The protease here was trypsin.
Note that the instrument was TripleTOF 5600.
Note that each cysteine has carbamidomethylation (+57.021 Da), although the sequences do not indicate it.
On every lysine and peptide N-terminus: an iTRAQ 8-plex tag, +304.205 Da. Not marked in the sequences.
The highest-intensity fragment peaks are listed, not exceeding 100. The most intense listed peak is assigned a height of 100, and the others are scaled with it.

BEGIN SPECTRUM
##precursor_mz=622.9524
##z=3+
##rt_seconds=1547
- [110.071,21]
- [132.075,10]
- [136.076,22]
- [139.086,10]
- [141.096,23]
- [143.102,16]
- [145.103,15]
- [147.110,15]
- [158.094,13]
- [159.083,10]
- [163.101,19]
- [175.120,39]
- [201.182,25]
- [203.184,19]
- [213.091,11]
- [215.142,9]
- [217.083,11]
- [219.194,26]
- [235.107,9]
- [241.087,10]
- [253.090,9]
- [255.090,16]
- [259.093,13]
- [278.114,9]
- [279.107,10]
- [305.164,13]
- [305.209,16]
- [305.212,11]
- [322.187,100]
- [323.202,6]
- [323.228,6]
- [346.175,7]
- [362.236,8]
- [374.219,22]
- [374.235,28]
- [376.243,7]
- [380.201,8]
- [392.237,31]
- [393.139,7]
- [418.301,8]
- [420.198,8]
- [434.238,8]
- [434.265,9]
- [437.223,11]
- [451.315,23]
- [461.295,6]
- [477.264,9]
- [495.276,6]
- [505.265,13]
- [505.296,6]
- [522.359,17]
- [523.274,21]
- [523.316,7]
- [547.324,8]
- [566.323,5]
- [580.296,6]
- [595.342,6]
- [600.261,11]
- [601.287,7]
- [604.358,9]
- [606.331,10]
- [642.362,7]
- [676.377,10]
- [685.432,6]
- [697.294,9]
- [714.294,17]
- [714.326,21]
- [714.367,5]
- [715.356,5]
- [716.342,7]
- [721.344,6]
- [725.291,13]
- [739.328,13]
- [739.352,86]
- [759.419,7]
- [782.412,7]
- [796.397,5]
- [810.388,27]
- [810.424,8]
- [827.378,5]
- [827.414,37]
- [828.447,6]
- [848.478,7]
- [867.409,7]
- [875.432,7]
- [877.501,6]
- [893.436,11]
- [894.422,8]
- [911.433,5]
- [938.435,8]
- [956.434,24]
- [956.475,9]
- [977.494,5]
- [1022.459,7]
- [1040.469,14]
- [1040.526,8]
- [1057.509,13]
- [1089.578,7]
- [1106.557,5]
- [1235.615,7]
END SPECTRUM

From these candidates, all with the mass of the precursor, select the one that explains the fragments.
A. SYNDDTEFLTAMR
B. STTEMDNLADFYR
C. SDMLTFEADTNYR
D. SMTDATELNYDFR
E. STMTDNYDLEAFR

Answer: D
Matched b and y ions stand at 4 for A, 3 for B, 3 for C, 14 for D and 3 for E.

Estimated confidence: near certain
Peak annotations:
y2 322.187
b4 739.352
y1 175.120
y6 827.414
b1 392.237
b5 810.388
y7 956.434
Imm-Y 136.076
b2 523.274
y5 714.326
intact tag 305.209
b7 1040.469
y8 1057.509
b2-H2O 505.265
y2-NH3 305.164
y1-NH3 158.094
b6-H2O 893.436
y3 437.223
internal TD 217.083
y4 600.261
b3-H2O 606.331
internal NY 278.114
y5-NH3 697.294
y7-H2O 938.435
y3-NH3 420.198
internal NYD 393.139
b7-H2O 1022.459
b4-H2O 721.344
a2 495.276
b6 911.433